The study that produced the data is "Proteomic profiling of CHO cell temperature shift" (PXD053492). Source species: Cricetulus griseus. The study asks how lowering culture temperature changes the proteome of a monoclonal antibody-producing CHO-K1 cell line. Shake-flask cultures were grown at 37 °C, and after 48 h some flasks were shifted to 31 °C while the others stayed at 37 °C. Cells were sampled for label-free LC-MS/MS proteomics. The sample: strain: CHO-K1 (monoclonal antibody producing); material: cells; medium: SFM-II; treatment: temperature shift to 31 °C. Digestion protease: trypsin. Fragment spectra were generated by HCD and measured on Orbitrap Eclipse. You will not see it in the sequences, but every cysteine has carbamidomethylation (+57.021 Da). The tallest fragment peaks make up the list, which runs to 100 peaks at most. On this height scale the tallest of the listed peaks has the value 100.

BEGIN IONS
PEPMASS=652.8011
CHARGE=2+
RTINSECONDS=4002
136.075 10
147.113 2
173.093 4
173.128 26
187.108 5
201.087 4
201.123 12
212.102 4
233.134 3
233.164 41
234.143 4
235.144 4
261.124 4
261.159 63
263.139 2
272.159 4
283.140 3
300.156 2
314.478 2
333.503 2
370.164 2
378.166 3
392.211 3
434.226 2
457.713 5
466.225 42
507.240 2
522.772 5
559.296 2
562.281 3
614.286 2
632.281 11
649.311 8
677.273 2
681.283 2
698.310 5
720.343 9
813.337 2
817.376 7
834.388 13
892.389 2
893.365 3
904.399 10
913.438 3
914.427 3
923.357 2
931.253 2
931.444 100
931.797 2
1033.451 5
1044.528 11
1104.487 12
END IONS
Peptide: SLAESYFDSTGK 0.99
Precursor mass error: -4.3 ppm
Matched intensity: 20%
Cleavages seen: 7 of 11
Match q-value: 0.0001
Protein match: Glutathione S-transferase LANCL1 (Lancl1, A0A061IF87)
Position in protein: 16-27
Observed mass: 1303.588 Da
Ions assigned:
- 136.075: Y immonium
- 147.113: y1
- 173.128: a2
- 187.108: y2-NH3
- 201.123: b2
- 272.159: b3
- 392.211: y4
- 507.240: y5
- 817.376: y7
- 904.399: y8
- 1033.451: y9
- 1104.487: y10
Another precursor seems to contribute: FLIPNASQAESK, 2+, precursor 652.84. Ions: y2 234.143, b2 261.159, y4 434.226, y5 562.281, y6 649.311, y8 834.388, y9 931.444, y10 1044.528